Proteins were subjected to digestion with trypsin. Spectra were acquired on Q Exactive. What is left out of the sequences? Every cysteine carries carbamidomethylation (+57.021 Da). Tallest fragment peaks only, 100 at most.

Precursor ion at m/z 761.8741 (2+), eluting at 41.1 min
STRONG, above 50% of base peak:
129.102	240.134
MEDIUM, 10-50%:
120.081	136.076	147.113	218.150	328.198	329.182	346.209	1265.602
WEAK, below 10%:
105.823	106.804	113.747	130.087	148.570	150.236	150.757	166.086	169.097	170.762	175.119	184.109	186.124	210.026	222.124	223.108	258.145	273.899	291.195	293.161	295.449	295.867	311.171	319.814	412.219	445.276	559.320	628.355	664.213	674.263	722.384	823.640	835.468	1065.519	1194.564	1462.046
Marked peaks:
147.113  y1 +K
218.150  y2 +A
346.209  y3 +Q
445.276  y4 +V
559.320  y5 +N
722.384  y6 +Y
835.468  y7 +L
1065.519  y9 +DD
1194.564  y10 +E
1265.602  y11 +A
258.145  b2 +EK
329.182  b3 +A
129.102  y1-18
130.087  y1-17
328.198  y3-18
240.134  b2-18
311.171  b3-18
136.076  immonium Y
Peptide: EKAEDDLYNVQAK
Est. probability: 0.99
Calculated monoisotopic mass: 1521.7311 Da
Precursor error: +1.7 ppm
Share of listed intensity explained: 74%
Observed mass: 1521.734 Da